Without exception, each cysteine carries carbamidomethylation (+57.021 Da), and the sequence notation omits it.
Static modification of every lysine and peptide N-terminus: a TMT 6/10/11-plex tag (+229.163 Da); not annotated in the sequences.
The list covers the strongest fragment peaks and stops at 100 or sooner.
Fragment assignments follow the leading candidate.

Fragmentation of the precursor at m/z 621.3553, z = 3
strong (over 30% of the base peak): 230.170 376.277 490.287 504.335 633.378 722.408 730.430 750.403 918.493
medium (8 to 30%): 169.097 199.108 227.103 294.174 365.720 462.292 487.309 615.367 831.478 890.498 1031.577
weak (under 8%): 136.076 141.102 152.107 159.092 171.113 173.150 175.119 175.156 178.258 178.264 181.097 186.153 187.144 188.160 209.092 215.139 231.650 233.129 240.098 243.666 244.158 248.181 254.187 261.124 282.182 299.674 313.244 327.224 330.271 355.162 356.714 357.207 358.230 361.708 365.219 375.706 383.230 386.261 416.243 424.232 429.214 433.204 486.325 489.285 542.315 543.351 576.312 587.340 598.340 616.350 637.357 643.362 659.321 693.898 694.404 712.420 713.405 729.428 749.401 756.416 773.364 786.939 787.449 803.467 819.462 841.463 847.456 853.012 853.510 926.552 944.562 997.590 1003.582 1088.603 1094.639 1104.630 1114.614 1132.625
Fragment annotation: [(376.277, "y1 +K"), (504.335, "y2 +Q"), (633.378, "y3 +E"), (730.430, "y4 +P"), (365.720, "y4²⁺"), (831.478, "y5 +T"), (416.243, "y5²⁺"), (944.562, "y6 +L"), (327.224, "b1 +P"), (490.287, "b2 +Y"), (587.340, "b3 +P"), (750.403, "b4 +Y"), (847.456, "b5 +P"), (918.493, "b6 +A"), (1031.577, "b7 +L"), (1132.625, "b8 +T"), (486.325, "y2-H2O"), (487.309, "y2-NH3"), (244.158, "y2-NH3²⁺"), (615.367, "y3-H2O"), (616.350, "y3-NH3"), (712.420, "y4-H2O"), (713.405, "y4-NH3"), (356.714, "y4-H2O²⁺"), (357.207, "y4-NH3²⁺"), (926.552, "y6-H2O"), (997.590, "y7-H2O"), (1094.639, "y8-H2O"), (1114.614, "b8-H2O"), (462.292, "a2"), (722.408, "a4"), (819.462, "a5"), (890.498, "a6"), (1003.582, "a7"), (1104.630, "a8"), (141.102, "PA-CO internal"), (169.097, "PA internal"), (171.113, "TP-CO internal"), (181.097, "TP-H2O internal"), (187.144, "LT-CO internal"), (199.108, "TP internal"), (209.092, "PE-H2O internal"), (215.139, "LT internal"), (227.103, "PE internal"), (233.129, "YP-CO internal"), (261.124, "YP internal"), (282.182, "PAL internal"), (355.162, "PEQ internal"), (383.230, "PALT internal"), (429.214, "PYPA internal"), (136.076, "imm(Y)"), (230.170, "tag ion")]
Candidates, best first:
1) PYPYPALTPEQK (confidence 0.99)
PTMs: only the fixed ones
Formula: C83[13C]8H138N16[15N]2O23
Calculated monoisotopic mass: 1861.0391 Da
Mass error: +2.6 ppm
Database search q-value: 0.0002
Observed mass: 1861.044 Da

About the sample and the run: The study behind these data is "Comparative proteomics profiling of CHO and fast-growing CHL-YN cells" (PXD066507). Taxon: Cricetulus griseus. The sample: tmt channels: CHO-K1-IgG cells, CHL-YN-IgG cells, lung tissue (triplicates); fraction: 12. Proteolysis: trypsin. Instrument and fragmentation method: Orbitrap Fusion Lumos, HCD.